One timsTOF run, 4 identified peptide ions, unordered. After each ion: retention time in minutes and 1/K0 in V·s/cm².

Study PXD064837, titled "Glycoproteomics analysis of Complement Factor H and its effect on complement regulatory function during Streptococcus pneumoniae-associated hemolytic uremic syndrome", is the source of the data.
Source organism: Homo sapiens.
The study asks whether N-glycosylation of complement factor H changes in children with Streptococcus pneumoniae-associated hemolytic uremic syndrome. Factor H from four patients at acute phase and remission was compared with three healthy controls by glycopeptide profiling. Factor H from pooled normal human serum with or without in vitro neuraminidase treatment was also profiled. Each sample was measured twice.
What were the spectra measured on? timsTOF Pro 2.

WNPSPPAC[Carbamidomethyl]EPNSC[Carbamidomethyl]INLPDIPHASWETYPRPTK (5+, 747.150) RT 16.0 min; 1/K0 = 0.961
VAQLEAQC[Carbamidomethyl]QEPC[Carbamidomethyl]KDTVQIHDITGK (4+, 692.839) RT 11.1 min; 1/K0 = 0.912
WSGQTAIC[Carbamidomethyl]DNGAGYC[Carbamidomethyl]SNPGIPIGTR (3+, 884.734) RT 13.8 min; 1/K0 = 0.960
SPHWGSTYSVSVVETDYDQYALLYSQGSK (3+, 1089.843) RT 17.6 min; 1/K0 = 1.049